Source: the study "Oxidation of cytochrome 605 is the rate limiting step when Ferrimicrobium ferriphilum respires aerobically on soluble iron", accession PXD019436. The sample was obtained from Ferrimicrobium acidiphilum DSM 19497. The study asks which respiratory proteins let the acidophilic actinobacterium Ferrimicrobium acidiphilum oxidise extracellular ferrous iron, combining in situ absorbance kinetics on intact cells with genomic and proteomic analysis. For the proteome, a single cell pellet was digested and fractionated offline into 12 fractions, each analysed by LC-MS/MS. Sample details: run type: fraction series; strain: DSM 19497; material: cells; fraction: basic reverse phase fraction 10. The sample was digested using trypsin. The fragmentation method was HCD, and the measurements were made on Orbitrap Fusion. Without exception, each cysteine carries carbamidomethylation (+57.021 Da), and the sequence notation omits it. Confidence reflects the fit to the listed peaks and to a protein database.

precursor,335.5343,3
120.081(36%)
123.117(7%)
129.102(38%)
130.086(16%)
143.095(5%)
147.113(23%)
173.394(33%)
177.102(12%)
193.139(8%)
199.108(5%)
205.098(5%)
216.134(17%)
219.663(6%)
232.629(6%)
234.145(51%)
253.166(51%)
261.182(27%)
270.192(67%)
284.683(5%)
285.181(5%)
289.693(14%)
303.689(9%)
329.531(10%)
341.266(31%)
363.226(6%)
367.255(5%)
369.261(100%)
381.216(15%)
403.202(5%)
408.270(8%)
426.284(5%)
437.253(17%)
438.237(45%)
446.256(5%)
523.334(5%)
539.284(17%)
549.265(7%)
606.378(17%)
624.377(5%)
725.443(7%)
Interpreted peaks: 147.113 [y1 +K]; 234.145 [y2 +S]; 381.216 [y3 +F]; 438.237 [y4 +G]; 539.284 [y5 +T]; 446.256 [y8^2+ +RVP]; 270.192 [b2 +IR]; 369.261 [b3 +V]; 624.377 [b6 +PTG]; 129.102 [y1-H2O]; 130.086 [y1-NH3]; 216.134 [y2-H2O]; 437.253 [y8-H2O^2+]; 253.166 [b2-NH3]; 606.378 [b6-H2O]; 303.689 [b6-H2O^2+]; 341.266 [a3]; 329.531 [prec-H2O^3+]; 177.102 [internal GF-CO]; 199.108 [internal PT]; 205.098 [internal GF]; 120.081 [immonium F]
Candidate: IRVPTGFSK (99%)
Mods: none
Calculated monoisotopic mass: 1003.5815 Da
Precursor error: -0.4 ppm
Matched intensity: 78%
Bonds covered: 8 of 8
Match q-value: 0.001
Neutral mass: 1003.581 Da
Termini: one end was not made by the enzyme
Stretches of unproven order: none